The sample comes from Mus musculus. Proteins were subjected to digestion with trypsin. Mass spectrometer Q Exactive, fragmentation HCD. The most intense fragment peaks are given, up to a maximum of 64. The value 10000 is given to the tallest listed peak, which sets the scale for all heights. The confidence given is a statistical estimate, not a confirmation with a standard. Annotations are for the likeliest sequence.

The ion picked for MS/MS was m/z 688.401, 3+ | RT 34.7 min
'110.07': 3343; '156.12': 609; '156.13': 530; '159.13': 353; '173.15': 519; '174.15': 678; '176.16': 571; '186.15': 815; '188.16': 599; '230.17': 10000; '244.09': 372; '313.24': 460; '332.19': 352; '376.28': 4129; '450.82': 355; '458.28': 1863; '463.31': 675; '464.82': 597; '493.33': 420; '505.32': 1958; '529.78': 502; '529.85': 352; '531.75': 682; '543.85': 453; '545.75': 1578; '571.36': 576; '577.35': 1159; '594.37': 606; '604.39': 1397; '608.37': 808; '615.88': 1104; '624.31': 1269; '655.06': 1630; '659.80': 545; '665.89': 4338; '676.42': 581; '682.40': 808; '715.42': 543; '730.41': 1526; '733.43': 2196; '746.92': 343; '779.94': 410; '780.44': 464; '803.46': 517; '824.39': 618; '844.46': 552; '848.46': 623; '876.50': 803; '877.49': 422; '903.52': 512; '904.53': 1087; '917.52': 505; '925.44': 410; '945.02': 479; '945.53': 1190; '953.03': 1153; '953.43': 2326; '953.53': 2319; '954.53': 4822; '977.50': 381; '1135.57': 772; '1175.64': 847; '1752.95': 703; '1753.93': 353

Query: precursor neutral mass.
2062.181 Da, calculated as (m/z − 1.00728) × 3.

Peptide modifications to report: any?
Yes, list a TMT 6/10/11-plex tag on the N-terminus, succinylation on K1, a TMT 6/10/11-plex tag on K3 and a TMT 6/10/11-plex tag on K11.

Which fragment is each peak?
y_1 +K[TMT6plex]: 376.28
y_2 +E: 505.32
y_3 +V: 604.39
y_4 +E: 733.43
y_5 +D: 848.46
y_6 +E: 977.50
y_8 +GT: 1135.57
y_9++ +K[TMT6plex]: 746.92
y_10++ +L: 803.46
b_1 +[TMT6plex]-K[Succinyl]: 458.28
b_2 +L: 571.36
b_3++ +K[TMT6plex]: 464.82
b_4++ +G: 493.33
b_5++ +T: 543.85
b_6++ +E: 608.37
b_7++ +D: 665.89
b_8++ +E: 730.41
b_9++ +V: 779.94
b_10++ +E: 844.46
y_4-H2O: 715.42
precursor-H2O+++: 682.40
tag ion: 230.17
b_9++ M+1: 780.44

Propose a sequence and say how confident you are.
[TMT6plex]-K[Succinyl]LK[TMT6plex]GTEDEVEK[TMT6plex] (0.90)